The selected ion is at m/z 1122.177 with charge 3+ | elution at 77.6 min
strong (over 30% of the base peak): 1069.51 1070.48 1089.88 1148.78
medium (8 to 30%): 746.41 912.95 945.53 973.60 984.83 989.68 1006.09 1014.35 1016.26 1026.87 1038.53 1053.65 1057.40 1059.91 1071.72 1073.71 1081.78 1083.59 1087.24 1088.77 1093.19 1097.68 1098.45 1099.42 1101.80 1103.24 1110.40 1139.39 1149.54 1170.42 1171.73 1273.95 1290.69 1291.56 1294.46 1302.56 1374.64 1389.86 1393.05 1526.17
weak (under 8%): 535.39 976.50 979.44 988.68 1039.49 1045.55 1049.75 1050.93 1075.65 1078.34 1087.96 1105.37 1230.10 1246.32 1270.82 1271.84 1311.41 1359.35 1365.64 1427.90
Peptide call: ALETMAEQTTDVVHS[+79.9663]PSTDTTPGPDTEAALAK
Match confidence: 0.65
Also possible: ALETMAEQTTDVVHSPS[+79.9663]TDTTPGPDTEAALAK - 0.15; other - 0.20
Protein's organism: Mus musculus
Measured neutral mass: 3363.509 Da
Annotation under the best match: 1069.51 (y11), 535.39 (y11++), 1170.42 (y12), 1271.84 (y13), 988.68 (y19++), 1087.96 (y21++), 1246.32 (y24++), 1374.64 (y26++), 1526.17 (y29++), 746.41 (b7), 1290.69 (b12), 1148.78 (b21++), 1273.95 (b24++), 979.44 (y19-H2O++), 1365.64 (y26-H2O++), 1089.88 (precursor-H3PO4+++), 1070.48 (y11 isotope), 1291.56 (b12 isotope)

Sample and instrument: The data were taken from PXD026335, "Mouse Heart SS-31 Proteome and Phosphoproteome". Biological source: Mus musculus. Conditions of this sample: material: heart; extract: phosphopeptide enrichment (Fe-IMAC); method: LTQ Orbitrap Velos, CID ion trap MS/MS. Digestion of the proteins employed trypsin. Fragment ions were generated by CID. The fragment scans are low resolution (about ±0.5 m/z).